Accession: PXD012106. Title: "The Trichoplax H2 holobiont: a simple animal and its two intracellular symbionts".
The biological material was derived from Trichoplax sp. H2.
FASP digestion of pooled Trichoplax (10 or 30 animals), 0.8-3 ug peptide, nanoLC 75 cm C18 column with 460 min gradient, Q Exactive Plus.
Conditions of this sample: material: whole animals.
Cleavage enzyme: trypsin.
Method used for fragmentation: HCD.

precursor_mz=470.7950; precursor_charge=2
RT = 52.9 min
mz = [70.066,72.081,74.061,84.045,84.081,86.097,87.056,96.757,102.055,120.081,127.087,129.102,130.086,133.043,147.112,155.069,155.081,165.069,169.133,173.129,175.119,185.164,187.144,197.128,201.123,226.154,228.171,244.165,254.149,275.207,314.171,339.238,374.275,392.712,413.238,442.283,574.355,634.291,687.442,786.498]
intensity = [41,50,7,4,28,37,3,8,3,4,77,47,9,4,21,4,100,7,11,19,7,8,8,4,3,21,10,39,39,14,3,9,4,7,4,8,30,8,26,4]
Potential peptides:
1. GPVIAEVKK	0.99
Modifications: none; Molecular formula: C43H77N11O12; Theoretical neutral mass: 939.5753 Da; Mass error: +0.1 ppm; Observed mass: 939.575 Da
Ions assigned:
Imm-P	70.066
Imm-V	72.081
Imm-E-H2O	84.045
Imm-K-NH3	84.081
Imm-L/I	86.097
Imm-E	102.055
a2	127.087
y1-H2O	129.102
y1-NH3	130.086
y1	147.112
b2	155.081
internal PV-CO	169.133
internal PV	197.128
a3	226.154
internal VK	228.171
b3	254.149
y2	275.207
internal IAE	314.171
y3	374.275
internal VIAE	413.238
y8++	442.283
y5	574.355
y6	687.442